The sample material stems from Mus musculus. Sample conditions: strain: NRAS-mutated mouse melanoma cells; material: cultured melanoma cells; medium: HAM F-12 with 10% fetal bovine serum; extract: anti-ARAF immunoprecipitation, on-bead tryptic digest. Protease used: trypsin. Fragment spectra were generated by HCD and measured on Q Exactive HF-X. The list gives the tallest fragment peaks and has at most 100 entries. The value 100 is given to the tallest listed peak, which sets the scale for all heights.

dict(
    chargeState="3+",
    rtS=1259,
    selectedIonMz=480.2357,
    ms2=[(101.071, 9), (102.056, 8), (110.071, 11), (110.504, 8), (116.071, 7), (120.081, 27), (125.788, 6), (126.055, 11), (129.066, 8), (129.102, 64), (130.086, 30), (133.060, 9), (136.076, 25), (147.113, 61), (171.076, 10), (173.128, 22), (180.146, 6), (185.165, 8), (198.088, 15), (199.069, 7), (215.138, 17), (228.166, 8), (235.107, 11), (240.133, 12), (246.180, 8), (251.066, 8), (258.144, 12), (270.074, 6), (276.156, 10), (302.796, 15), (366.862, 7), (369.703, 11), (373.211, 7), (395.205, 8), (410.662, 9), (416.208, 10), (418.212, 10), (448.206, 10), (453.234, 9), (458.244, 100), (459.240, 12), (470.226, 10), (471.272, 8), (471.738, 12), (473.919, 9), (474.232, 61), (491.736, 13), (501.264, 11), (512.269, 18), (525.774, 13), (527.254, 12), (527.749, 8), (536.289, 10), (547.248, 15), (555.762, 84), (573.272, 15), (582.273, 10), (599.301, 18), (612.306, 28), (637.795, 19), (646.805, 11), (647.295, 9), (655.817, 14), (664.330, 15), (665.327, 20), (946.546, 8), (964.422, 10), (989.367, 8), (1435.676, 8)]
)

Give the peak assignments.
147.113 [y1 +K], 276.156 [y2 +E], 470.226 [y7(2+)], 527.254 [y8(2+) +N], 555.762 [y9(2+) +G], 612.306 [y10(2+) +L], 655.817 [y11(2+) +S], 582.273 [b10(2+)], 646.805 [b11(2+) +E], 129.102 [y1-H2O], 130.086 [y1-NH3], 258.144 [y2-H2O], 547.248 [y9-NH3(2+)], 647.295 [y11-NH3(2+)], 198.088 [b2-H2O], 199.069 [b2-NH3], 491.736 [b9-H2O(2+)], 573.272 [b10-H2O(2+)], 637.795 [b11-H2O(2+)], 101.071 [a1], 474.232 [parent-H2O(3+)], 102.056 [E immonium], 136.076 [Y immonium]

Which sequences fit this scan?
- QSLGNSQREYEK: 99%

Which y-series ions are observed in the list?
y1, y2, y7, y8, y9, y10 and y11.

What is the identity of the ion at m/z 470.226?
m/z 470.226 is assigned as y7(2+), that is, the last 7 residues (SQREYEK), charge 2+.